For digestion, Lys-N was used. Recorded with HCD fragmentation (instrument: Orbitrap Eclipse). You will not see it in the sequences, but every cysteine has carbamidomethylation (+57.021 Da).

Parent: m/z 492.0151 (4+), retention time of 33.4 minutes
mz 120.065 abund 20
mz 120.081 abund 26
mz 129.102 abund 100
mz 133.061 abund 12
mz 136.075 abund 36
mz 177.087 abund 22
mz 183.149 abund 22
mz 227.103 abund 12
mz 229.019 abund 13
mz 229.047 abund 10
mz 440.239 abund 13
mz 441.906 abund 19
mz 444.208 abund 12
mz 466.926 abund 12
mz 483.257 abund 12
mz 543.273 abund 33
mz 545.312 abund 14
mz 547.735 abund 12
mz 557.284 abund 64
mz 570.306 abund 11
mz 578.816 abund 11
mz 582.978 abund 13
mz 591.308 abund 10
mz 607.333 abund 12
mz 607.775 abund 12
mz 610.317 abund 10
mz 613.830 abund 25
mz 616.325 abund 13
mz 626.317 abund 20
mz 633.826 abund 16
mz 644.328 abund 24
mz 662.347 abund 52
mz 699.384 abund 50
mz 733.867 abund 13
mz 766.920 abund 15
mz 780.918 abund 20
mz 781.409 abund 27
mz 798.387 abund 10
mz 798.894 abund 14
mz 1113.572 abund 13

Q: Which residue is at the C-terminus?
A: T, that is, threonine.

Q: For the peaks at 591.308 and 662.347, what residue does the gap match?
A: The spacing of 71.039 matches alanine (A), whose residue mass is 71.037.

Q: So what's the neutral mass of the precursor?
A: 1964.031 Da, where the mass equals 4 times (m/z − 1.00728).

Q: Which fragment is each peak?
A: {"y1": 120.065, "imm(F)": 120.081, "b10-NH3^2+": 570.306, "b10^2+": 578.816, "b15^3+": 582.978, "y5": 591.308, "y11^2+": 633.826, "y6-H2O": 644.328, "y6": 662.347, "y13^2+": 733.867, "y14^2+": 798.387, "y14^2+ M+1": 798.894}

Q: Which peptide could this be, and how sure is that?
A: {"KLKEAETRAEFAERSVT": 0.99}

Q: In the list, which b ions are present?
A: b10 and b15.

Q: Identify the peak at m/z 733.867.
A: For m/z 733.867, the assignment is y13^2+: the last 13 residues (AETRAEFAERSVT), charge 2+.